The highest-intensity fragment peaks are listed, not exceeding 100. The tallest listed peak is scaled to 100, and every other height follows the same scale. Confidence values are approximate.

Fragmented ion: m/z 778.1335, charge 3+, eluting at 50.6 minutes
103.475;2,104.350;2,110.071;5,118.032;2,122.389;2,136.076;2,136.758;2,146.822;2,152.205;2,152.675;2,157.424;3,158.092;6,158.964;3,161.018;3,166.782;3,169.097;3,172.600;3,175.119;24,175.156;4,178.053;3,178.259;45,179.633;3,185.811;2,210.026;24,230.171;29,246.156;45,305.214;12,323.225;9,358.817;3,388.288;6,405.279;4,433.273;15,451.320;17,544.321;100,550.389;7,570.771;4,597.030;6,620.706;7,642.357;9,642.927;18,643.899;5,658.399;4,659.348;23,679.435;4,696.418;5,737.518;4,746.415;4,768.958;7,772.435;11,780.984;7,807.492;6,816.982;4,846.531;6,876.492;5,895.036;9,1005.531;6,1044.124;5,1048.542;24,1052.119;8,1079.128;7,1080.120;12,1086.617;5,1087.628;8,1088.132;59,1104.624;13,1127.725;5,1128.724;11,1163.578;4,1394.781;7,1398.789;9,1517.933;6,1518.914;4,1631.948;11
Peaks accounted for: [(175.119, "y1"), (246.156, "y2"), (544.321, "y5"), (659.348, "y6"), (772.435, "y7"), (1048.542, "y9"), (1163.578, "y10"), (737.518, "b1"), (642.927, "b3^2"), (780.984, "b5^2"), (895.036, "b7^2"), (1044.124, "b10^2"), (158.092, "y1-NH3"), (305.214, "whole tag")]
Top candidate: (+304.21)-K(+304.21)K(+304.21)DFELN(+0.98)ALNAR (98%)
Elemental formula: C86[13C]21H177N21[15N]6O29; Theoretical neutral mass: 2331.3732 Da; Precursor error: +2.3 ppm; Backbone bonds with an ion: 8 of 11; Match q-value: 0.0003

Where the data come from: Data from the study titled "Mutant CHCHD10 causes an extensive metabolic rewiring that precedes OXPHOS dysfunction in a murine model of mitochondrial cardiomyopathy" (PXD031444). In terms of species, the sample is from Mus musculus. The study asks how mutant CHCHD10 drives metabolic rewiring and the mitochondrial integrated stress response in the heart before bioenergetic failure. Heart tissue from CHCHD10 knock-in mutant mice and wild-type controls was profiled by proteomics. The sample: material: heart. Digestion enzyme: trypsin. Measured on Orbitrap Fusion Lumos (HCD).